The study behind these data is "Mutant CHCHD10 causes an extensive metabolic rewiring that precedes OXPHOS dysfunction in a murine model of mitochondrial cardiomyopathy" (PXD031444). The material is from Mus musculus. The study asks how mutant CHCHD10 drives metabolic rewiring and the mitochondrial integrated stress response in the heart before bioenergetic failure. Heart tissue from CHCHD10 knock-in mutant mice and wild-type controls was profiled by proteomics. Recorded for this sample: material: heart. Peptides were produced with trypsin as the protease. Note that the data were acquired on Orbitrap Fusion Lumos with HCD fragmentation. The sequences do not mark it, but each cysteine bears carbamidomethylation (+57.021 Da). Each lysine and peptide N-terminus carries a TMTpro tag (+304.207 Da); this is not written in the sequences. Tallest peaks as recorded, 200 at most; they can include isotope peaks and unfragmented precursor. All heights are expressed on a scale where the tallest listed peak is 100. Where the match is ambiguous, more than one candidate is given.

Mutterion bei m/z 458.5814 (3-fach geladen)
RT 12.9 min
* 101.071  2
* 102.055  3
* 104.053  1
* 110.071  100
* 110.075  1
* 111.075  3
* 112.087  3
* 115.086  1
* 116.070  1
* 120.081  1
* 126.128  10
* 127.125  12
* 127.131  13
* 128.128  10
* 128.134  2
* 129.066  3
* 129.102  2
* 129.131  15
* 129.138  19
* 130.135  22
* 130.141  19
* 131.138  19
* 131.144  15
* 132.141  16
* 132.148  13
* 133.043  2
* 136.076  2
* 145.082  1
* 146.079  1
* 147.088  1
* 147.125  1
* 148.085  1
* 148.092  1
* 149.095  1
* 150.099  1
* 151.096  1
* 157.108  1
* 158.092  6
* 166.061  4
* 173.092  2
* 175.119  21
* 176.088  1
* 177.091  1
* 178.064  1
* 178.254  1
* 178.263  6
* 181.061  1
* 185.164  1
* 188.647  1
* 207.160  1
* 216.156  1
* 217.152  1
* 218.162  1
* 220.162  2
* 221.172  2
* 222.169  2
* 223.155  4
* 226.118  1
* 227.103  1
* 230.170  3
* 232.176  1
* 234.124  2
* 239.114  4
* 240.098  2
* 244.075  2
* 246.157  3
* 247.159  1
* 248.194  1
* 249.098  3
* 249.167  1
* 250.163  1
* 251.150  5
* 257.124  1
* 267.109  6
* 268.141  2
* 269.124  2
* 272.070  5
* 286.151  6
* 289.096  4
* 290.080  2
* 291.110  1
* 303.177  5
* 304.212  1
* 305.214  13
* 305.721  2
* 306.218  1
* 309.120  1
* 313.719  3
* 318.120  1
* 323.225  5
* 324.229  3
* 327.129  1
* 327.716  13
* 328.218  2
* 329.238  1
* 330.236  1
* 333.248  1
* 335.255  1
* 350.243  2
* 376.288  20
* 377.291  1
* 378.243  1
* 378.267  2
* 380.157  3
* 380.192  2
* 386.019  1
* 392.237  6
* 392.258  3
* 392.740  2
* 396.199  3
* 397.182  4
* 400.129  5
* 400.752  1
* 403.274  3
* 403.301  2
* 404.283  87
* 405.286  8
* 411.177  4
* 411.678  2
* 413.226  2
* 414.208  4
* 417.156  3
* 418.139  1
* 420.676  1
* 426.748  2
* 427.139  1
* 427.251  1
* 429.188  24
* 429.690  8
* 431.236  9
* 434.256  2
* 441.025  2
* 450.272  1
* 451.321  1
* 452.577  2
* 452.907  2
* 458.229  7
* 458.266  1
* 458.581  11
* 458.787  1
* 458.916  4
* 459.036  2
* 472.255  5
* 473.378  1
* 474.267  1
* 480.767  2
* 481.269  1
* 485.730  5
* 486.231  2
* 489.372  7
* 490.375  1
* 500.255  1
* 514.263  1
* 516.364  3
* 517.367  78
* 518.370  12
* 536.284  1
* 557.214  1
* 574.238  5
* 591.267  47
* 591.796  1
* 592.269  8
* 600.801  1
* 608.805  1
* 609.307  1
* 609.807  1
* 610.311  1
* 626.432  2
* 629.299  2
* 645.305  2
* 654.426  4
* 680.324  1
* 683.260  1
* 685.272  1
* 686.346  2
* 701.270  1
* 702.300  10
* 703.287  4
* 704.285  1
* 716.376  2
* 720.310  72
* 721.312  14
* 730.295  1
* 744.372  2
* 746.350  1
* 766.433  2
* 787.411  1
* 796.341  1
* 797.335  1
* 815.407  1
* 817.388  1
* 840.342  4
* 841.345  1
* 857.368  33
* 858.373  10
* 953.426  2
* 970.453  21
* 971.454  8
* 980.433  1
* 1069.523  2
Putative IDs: {"VIHECQQR": "99%"}
Mods: only the fixed ones
Intensity explained: 83%
Cleavages seen: 7 of 7
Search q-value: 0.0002
Protein match: Cullin-2 (Cul2, Q9D4H8)
Protein positions: 262-269
Species: Mus musculus
Precursor neutral mass: 1372.722 Da
Fragment assignments:
m/z 175.119: y1
m/z 303.177: y2
m/z 431.236: y3
m/z 591.267: y4
m/z 720.310: y5
m/z 857.368: y6
m/z 429.188: y6++
m/z 970.453: y7
m/z 485.730: y7++
m/z 404.283: b1
m/z 517.367: b2
m/z 654.426: b3
m/z 327.716: b3++
m/z 392.237: b4++
m/z 472.255: b5++
m/z 536.284: b6++
m/z 157.108: y1-H2O
m/z 158.092: y1-NH3
m/z 286.151: y2-NH3
m/z 413.226: y3-H2O
m/z 414.208: y3-NH3
m/z 574.238: y4-NH3
m/z 702.300: y5-H2O
m/z 703.287: y5-NH3
m/z 840.342: y6-NH3
m/z 420.676: y6-NH3++
m/z 953.426: y7-NH3
m/z 591.796: b7-NH3++
m/z 376.288: a1
m/z 489.372: a2
m/z 626.432: a3
m/z 452.577: parent-H2O+++
m/z 452.907: parent-NH3+++
m/z 458.581: parent+++
m/z 223.155: internal IH-CO
m/z 239.114: internal HE-CO
m/z 249.098: internal HE-H2O
m/z 251.150: internal IH
m/z 257.124: internal QQ
m/z 267.109: internal HE
m/z 272.070: internal EC-H2O
m/z 289.096: internal CQ
m/z 290.080: internal EC
m/z 380.192: internal IHE
m/z 400.129: internal ECQ-H2O
m/z 417.156: internal CQQ
m/z 418.139: internal ECQ
m/z 427.139: internal HEC
m/z 101.071: imm(Q)
m/z 102.055: imm(E)
m/z 110.071: imm(H)
m/z 112.087: imm(R-NH3)
m/z 133.043: imm(C(cam))
m/z 305.214: cleaved tag
m/z 126.128: reporter ion
m/z 127.125: reporter ion
m/z 127.131: reporter ion
m/z 128.128: reporter ion
m/z 128.134: reporter ion
m/z 129.131: reporter ion
m/z 129.138: reporter ion
m/z 130.135: reporter ion
m/z 130.141: reporter ion
m/z 131.138: reporter ion
m/z 131.144: reporter ion
m/z 132.141: reporter ion
m/z 132.148: reporter ion
m/z 111.075: imm(H) isotope
m/z 306.218: cleaved tag isotope
m/z 328.218: b3++ isotope
m/z 377.291: a1 isotope
m/z 392.740: b4++ isotope
m/z 405.286: b1 isotope
m/z 429.690: y6++ isotope
m/z 458.916: parent+++ isotope
m/z 486.231: y7++ isotope
m/z 490.375: a2 isotope
m/z 518.370: b2 isotope
m/z 592.269: y4 isotope
m/z 704.285: y5-NH3 isotope
m/z 721.312: y5 isotope
m/z 841.345: y6-NH3 isotope
m/z 858.373: y6 isotope
m/z 971.454: y7 isotope